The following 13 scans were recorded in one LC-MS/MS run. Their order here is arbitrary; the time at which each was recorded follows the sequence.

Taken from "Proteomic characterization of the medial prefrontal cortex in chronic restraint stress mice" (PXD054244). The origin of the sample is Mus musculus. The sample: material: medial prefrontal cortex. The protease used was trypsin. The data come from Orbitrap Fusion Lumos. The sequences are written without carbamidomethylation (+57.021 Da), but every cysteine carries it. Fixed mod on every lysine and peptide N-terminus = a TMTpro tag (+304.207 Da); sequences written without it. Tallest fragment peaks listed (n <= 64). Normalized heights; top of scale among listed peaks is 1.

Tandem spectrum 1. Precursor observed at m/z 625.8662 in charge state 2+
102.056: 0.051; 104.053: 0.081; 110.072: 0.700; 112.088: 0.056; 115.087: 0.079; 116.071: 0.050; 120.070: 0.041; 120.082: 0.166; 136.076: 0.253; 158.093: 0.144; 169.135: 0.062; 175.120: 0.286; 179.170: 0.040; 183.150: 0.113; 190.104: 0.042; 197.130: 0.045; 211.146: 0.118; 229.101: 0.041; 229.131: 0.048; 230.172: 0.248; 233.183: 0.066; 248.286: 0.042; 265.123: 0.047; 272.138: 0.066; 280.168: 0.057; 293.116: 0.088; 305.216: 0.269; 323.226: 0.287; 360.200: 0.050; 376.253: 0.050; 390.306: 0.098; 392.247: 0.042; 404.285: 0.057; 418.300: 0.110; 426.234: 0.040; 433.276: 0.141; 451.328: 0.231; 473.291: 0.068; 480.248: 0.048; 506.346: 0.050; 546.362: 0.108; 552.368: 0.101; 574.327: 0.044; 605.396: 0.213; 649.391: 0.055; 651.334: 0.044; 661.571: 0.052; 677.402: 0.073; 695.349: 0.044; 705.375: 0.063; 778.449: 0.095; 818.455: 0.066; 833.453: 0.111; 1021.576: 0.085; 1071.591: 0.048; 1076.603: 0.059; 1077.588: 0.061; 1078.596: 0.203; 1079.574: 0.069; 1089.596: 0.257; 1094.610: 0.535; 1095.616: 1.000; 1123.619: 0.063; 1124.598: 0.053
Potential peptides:
* QLMTLAGGR, 99%
Annotated peaks:
imm. M 104.053
imm. R-NH3 112.088
y1-NH3 158.093
y1 175.120
y3-NH3 272.138
whole tag 305.216
y4 360.200
b1 433.276
y5 473.291
b2 546.362
y6 574.327
b3 677.402
y7 705.375
b4 778.449
y8 818.455
b8 1076.603
RT (min): 36.0

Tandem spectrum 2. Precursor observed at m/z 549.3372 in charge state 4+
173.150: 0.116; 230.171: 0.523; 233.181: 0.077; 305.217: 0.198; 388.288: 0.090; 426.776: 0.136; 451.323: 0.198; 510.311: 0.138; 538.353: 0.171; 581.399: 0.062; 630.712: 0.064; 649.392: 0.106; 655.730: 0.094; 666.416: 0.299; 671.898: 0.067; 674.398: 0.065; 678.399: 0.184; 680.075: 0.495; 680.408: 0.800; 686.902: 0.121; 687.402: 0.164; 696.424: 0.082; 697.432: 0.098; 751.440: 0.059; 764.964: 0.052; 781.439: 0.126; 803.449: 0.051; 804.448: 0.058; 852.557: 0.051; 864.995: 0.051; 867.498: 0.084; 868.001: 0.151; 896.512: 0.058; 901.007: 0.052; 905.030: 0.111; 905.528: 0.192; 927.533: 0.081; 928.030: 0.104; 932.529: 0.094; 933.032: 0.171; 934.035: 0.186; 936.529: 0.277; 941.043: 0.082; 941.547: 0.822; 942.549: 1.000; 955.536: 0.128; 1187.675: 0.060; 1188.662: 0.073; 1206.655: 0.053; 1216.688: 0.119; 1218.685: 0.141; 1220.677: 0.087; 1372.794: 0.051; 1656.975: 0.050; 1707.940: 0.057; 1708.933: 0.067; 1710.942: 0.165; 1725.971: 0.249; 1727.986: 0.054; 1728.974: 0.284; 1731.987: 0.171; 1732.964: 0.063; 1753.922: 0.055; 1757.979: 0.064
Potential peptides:
* KDEKDQSK, 99%
Annotated peaks:
whole tag 305.217
b2++ 426.776
y1 451.323
b5+++ 510.311
y2 538.353
y3-NH3 649.392
y3 666.416
y6++ 671.898
b5++ 764.964
y4 781.439
b2 852.557
b6 1656.975
RT (min): 20.7

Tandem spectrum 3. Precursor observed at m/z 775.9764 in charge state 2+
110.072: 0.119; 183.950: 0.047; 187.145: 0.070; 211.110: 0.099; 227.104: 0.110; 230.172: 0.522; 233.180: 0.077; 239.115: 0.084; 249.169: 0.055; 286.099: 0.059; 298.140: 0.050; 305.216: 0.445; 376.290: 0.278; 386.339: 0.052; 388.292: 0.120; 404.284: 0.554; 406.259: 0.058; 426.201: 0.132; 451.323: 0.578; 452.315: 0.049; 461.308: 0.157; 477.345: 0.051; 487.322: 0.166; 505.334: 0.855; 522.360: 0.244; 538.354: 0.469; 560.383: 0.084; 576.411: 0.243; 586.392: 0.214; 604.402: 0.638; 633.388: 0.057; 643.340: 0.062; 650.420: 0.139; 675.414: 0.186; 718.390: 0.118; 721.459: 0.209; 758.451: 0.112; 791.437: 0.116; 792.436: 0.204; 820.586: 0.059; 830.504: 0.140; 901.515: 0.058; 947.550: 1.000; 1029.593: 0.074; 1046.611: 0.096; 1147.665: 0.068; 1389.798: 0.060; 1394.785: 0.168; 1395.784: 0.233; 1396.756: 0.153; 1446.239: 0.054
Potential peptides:
* VTVPEAQAK, 99%
Annotated peaks:
int(PE) 227.104
int(PEA) 298.140
whole tag 305.216
a1 376.290
b1 404.284
int(PEAQ) 426.201
y1 451.323
b2-H2O 487.322
b2 505.334
y2 522.360
a3 576.411
b3-H2O 586.392
b3 604.402
y3-NH3 633.388
y3 650.420
y4 721.459
b5 830.504
y6 947.550
b7 1029.593
y7 1046.611
y8 1147.665
RT (min): 29.5

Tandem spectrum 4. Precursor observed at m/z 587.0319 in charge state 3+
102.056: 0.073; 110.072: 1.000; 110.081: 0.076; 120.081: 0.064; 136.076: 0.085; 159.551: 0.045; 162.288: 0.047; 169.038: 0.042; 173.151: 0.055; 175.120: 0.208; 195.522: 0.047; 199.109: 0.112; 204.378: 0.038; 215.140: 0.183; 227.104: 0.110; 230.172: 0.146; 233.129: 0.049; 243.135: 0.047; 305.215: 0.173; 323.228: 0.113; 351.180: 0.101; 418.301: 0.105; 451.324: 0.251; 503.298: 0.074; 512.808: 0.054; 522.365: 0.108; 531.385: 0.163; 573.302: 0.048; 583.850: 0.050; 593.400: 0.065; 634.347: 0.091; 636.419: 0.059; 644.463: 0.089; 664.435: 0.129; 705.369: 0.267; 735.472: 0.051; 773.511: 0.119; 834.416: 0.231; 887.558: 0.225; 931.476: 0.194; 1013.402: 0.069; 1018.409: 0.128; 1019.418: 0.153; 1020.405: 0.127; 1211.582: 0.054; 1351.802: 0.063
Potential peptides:
* LILENHAAAAK, 99%
Annotated peaks:
imm. E 102.056
imm. H 110.072
int(LE-CO) 215.140
int(LE) 243.135
whole tag 305.215
int(HAAA) 351.180
b1 418.301
y1 451.324
b6++ 512.808
y2 522.365
b2 531.385
b8++ 583.850
y3 593.400
b3 644.463
y4 664.435
y5 735.472
b4 773.511
b5 887.558
RT (min): 31.1

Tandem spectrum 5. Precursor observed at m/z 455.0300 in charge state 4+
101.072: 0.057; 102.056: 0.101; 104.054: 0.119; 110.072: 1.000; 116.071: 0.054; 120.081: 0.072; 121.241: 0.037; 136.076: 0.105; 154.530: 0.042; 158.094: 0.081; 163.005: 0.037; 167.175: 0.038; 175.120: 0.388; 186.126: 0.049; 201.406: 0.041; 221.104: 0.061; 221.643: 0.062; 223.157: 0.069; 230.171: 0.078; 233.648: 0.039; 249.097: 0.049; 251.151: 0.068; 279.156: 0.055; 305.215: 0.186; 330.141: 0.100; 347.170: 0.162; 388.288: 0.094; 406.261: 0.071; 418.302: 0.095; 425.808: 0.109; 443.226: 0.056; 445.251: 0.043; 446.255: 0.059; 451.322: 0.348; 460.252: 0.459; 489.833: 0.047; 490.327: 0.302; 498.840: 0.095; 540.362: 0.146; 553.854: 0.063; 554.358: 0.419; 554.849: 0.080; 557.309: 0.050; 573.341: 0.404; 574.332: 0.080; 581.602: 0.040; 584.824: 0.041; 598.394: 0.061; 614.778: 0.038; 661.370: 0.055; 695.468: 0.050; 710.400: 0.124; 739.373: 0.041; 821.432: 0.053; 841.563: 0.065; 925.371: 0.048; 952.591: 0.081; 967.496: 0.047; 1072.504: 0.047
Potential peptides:
* LKEQHLLGDR, 99%
Annotated peaks:
imm. Q 101.072
imm. E 102.056
imm. H 110.072
y1-NH3 158.094
y1 175.120
int(HL-CO) 223.157
int(HL) 251.151
whole tag 305.215
y3-NH3 330.141
y3 347.170
b1 418.302
b2++ 425.808
y4-NH3 443.226
y4 460.252
b3++ 490.327
b4++ 554.358
y5 573.341
y6 710.400
y7-NH3 821.432
y8 967.496
RT (min): 27.4

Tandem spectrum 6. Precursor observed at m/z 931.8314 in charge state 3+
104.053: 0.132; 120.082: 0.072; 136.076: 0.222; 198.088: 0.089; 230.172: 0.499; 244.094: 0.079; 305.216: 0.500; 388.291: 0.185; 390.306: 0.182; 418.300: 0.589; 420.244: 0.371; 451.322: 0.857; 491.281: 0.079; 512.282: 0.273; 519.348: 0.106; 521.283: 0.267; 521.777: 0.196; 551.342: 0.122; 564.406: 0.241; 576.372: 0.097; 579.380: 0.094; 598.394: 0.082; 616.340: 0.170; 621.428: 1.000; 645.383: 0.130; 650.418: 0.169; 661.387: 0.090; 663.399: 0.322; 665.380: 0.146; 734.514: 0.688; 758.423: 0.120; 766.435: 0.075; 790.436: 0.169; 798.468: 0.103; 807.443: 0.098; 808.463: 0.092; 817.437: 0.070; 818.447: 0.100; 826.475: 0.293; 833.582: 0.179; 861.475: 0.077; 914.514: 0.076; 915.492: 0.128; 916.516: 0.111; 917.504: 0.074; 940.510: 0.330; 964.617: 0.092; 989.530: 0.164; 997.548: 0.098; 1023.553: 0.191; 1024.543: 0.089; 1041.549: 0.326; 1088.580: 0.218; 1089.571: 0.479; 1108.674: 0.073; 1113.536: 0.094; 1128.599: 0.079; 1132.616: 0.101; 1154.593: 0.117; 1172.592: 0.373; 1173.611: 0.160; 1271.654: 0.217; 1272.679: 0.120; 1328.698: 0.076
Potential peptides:
* LTGSYNTMVGNNEGSMVLGLK, 99%
Annotated peaks:
imm. M 104.053
imm. Y 136.076
int(NE) 244.094
whole tag 305.216
a1 390.306
b1 418.300
y1 451.322
b2 519.348
y2 564.406
b3 576.372
y3 621.428
b4-H2O 645.383
b4 663.399
y4 734.514
a5 798.468
b5-H2O 808.463
b5 826.475
y5 833.582
b6 940.510
y6 964.617
b7-H2O 1023.553
b7-NH3 1024.543
b7 1041.549
y8 1108.674
b8-H2O 1154.593
b8 1172.592
b9 1271.654
b10 1328.698
RT (min): 49.6

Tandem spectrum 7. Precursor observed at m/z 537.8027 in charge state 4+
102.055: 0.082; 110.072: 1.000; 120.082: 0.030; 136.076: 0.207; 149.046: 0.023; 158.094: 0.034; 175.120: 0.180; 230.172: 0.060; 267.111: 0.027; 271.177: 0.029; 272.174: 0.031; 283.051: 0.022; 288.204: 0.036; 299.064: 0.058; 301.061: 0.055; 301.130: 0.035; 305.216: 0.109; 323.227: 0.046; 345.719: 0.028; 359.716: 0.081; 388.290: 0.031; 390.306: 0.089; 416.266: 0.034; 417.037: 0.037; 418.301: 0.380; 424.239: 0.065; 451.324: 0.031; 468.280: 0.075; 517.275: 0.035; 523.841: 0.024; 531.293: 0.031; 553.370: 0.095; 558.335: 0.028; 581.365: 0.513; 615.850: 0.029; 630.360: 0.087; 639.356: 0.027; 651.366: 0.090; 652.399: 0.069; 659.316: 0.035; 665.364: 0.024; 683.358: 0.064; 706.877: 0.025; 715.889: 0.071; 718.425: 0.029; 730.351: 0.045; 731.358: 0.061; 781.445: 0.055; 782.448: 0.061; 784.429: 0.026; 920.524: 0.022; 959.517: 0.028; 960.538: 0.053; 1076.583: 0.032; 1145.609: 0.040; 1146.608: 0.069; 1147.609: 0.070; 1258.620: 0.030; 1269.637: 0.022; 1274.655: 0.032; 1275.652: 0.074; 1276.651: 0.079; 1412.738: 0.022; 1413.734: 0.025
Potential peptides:
* LYHEADKTYMLR, 99%
Annotated peaks:
imm. E 102.055
imm. H 110.072
imm. Y 136.076
y1-NH3 158.094
y1 175.120
int(HE) 267.111
y2-NH3 271.177
y2 288.204
int(YH) 301.130
whole tag 305.216
b3++ 359.716
a1 390.306
b1 418.301
b4++ 424.239
b6++ 517.275
a2 553.370
y6++ 558.335
b2 581.365
y7++ 615.850
y8++ 651.366
y5 683.358
y9-H2O++ 706.877
y9++ 715.889
b3 718.425
y9-NH3 1413.734
RT (min): 32.5

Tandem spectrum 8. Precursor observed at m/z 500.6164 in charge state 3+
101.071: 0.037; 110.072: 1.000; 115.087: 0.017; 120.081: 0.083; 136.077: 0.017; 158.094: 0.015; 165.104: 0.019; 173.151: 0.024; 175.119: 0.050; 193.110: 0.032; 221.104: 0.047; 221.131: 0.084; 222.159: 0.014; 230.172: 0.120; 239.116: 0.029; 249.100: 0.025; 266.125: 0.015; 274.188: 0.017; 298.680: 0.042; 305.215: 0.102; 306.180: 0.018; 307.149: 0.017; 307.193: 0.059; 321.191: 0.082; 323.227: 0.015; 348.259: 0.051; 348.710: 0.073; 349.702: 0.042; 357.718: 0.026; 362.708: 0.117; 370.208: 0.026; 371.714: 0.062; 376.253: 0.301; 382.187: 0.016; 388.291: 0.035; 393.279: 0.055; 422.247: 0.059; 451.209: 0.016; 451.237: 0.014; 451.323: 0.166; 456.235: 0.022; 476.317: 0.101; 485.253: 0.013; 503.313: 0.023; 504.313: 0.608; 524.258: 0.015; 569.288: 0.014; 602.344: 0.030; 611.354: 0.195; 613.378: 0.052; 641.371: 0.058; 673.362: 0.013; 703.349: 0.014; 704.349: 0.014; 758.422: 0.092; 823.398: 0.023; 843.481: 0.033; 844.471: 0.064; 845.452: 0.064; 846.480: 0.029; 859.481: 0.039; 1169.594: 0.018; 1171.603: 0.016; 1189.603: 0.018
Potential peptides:
* AQHTFCK, 99%
Annotated peaks:
imm. Q 101.071
imm. H 110.072
imm. F 120.081
int(HT-H2O) 221.104
int(HT) 239.116
int(QH) 266.125
whole tag 305.215
y2++ 306.180
b3++ 321.191
a1 348.259
b4-H2O++ 362.708
b4++ 371.714
b1 376.253
y1 451.323
a2 476.317
b2 504.313
y2 611.354
a3 613.378
b3 641.371
y3 758.422
RT (min): 22.4

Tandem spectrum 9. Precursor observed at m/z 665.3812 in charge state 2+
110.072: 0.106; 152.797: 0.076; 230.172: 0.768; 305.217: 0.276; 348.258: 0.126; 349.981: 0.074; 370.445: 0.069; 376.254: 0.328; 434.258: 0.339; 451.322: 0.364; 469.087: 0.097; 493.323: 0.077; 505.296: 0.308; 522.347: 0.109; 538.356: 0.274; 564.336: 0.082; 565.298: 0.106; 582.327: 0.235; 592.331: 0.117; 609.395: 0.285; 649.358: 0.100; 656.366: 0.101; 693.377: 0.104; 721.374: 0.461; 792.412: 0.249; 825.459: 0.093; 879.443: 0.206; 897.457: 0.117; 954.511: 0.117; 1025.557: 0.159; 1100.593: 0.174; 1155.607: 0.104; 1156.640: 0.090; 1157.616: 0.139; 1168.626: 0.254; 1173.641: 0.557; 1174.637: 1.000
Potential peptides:
* AESEASK, 99%
Annotated peaks:
whole tag 305.217
a1 348.258
b1 376.254
y1 451.322
b2 505.296
y2 538.356
a3 564.336
b3 592.331
y3 609.395
a4 693.377
b4 721.374
b5 792.412
b6 879.443
y6 954.511
RT (min): 21.1

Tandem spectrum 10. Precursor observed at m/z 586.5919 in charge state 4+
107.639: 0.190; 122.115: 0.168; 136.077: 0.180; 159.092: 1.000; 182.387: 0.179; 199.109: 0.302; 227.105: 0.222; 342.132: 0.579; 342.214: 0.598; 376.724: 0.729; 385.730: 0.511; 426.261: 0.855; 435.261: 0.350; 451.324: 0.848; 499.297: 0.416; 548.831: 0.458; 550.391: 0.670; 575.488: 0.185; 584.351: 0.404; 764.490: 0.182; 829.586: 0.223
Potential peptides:
* GHIASVLNAWPEDVVK, 99%
Annotated peaks:
imm. W 159.092
int(PE-CO) 199.109
int(PE) 227.105
int(PED) 342.132
b4++ 342.214
b5-H2O++ 376.724
b5++ 385.730
b6-H2O++ 426.261
b6++ 435.261
y1 451.324
b2 499.297
b8++ 548.831
y2 550.391
b9++ 584.351
y4 764.490
RT (min): 46.6

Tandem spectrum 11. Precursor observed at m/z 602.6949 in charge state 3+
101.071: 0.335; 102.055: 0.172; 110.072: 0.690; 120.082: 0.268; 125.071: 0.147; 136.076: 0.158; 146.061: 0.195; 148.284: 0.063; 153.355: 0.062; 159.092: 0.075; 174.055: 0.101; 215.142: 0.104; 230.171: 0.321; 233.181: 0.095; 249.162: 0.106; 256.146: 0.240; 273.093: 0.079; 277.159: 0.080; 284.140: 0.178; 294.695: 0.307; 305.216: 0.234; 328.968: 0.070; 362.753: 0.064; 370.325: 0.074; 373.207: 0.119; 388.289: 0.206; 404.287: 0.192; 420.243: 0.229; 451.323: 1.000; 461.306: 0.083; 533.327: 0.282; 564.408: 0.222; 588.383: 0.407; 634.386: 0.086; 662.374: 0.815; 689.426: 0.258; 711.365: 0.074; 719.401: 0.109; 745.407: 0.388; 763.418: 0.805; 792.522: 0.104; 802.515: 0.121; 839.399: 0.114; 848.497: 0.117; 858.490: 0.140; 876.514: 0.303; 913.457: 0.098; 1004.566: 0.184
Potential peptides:
* DLETLQLTHK, 99%
Annotated peaks:
imm. Q 101.071
imm. E 102.055
imm. H 110.072
int(TL) 215.142
y2++ 294.695
whole tag 305.216
b1 420.243
y1 451.323
b2 533.327
y2 588.383
a3 634.386
b3 662.374
y3 689.426
b4-H2O 745.407
b4 763.418
y4 802.515
b5-H2O 858.490
b5 876.514
b6 1004.566
RT (min): 36.5

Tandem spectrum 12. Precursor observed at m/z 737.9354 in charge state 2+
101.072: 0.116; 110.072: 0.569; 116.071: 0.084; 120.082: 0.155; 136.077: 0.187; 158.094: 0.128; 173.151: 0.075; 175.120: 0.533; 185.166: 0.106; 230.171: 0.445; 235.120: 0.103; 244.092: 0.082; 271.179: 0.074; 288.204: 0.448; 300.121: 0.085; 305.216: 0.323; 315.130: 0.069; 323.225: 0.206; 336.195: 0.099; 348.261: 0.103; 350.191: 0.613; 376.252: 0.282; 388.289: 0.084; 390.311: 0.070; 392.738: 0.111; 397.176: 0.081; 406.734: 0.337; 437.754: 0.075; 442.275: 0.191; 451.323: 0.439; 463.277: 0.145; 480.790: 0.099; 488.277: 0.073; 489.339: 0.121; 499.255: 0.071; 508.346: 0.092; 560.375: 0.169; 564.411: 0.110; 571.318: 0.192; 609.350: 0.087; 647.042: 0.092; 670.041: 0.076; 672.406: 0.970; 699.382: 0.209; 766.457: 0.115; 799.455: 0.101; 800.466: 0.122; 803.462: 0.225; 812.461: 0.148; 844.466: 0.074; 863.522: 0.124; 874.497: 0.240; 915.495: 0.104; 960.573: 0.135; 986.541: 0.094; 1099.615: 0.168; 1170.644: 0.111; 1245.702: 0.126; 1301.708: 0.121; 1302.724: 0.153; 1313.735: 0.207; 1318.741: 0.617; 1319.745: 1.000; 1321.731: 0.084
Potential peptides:
* ALAAGDAIAEIR, 99%
Annotated peaks:
y1-NH3 158.094
y1 175.120
int(AGD) 244.092
y2-NH3 271.179
y2 288.204
whole tag 305.216
int(AAGD) 315.130
a1 348.261
b1 376.252
b2 489.339
b3 560.375
y6 672.406
b6 803.462
y8 844.466
b7 874.497
y9 915.495
y10 986.541
y11 1099.615
Likely also present: HEQILVLDPPSDLK [z=3] - y1 451.323, y2 564.411, b2 571.318, b3 699.382, b4 812.461, y5 863.522, y6 960.573
RT (min): 40.8

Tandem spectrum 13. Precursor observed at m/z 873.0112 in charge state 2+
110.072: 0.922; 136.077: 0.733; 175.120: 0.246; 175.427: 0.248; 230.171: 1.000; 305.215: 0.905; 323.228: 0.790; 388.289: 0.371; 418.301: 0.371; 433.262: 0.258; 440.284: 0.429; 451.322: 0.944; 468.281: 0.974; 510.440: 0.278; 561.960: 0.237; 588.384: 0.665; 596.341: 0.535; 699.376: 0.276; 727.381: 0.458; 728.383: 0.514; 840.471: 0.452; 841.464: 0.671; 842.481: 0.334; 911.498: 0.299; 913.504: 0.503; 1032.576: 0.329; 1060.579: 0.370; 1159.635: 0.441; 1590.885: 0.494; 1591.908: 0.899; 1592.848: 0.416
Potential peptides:
* YQMLAFVHK, 99%
Annotated peaks:
imm. H 110.072
imm. Y 136.077
whole tag 305.215
a1 440.284
y1 451.322
b1 468.281
y2 588.384
b2 596.341
b3 727.381
b4 840.471
b5 911.498
RT (min): 43.2